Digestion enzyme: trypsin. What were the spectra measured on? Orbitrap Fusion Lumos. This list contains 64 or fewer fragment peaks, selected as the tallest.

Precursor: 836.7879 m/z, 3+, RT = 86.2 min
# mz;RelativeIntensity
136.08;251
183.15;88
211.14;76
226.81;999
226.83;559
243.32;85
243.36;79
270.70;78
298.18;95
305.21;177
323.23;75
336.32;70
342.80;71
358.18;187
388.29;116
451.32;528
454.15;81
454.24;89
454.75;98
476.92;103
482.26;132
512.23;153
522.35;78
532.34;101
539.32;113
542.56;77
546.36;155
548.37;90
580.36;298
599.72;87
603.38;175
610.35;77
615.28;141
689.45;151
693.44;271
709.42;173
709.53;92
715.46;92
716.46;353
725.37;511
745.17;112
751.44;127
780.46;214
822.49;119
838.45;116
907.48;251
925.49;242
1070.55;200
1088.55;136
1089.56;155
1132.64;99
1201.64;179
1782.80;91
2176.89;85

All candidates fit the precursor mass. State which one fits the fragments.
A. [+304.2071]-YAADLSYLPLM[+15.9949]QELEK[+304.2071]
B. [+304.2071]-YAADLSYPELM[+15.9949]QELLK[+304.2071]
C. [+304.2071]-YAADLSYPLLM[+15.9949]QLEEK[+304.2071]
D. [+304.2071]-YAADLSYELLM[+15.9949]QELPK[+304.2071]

A
Matching the b and y ions to the spectrum gives 11 for A, 7 for B, 9 for C and 8 for D.

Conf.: almost certain, 99%
What each peak is:
- 136.08: immonium Y
- 305.21: intact tag
- 358.18: internal-PLM[+15.9949]
- 451.32: y1
- 539.32: b2
- 580.36: y2
- 610.35: b3
- 615.28: internal-PLM[+15.9949]QE
- 693.44: y3
- 725.37: b4
- 822.49: y4
- 838.45: b5
- 907.48: b6-H2O
- 925.49: b6
- 1070.55: b7-H2O
- 1088.55: b7
- 1089.56: b7 13C
- 1201.64: b8